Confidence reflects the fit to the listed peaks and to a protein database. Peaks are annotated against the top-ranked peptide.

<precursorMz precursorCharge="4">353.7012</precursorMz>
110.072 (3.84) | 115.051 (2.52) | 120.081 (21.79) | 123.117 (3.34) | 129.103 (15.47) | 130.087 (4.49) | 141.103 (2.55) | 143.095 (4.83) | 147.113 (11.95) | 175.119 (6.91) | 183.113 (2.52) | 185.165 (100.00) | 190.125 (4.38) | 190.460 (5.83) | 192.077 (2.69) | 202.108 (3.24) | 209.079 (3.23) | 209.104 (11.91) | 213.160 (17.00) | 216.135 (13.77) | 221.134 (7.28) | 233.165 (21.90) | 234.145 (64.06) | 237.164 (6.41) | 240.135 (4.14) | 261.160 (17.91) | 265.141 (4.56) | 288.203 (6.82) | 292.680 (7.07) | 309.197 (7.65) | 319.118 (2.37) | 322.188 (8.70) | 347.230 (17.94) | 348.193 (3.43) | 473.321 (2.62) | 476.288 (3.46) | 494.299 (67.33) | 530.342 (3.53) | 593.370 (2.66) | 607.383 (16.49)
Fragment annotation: 175.119 -> y1; 288.203 -> y2; 530.342 -> y3; 209.104 -> b2; 322.188 -> b3; 110.072 -> imm H; 120.081 -> imm F
Top candidate: AHLFGNLEK[GG]LR (strong, 90%)
Formula: C63H102N20O17
Error: +1.8 ppm
Share of listed intensity explained: 12%
Protein match: Puratrophin-1 (PLEKHG4, Q58EX7)
Precursor neutral mass: 1410.776 Da
Order not shown by the fragments: A1-H2, F4-E8

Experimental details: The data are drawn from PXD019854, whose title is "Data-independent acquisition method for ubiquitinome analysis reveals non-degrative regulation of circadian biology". The sample was prepared from Homo sapiens. Sample details: strain: U2OS; material: cells; treatment: MG132 (proteasome inhibitor); dose: 10 µM; time: 4 h; medium: DMEM with 10% fetal bovine serum; extract: diGly (K-ε-GG) antibody enrichment; fraction: pool P2. For digestion, trypsin was used. Setup: Q Exactive, HCD.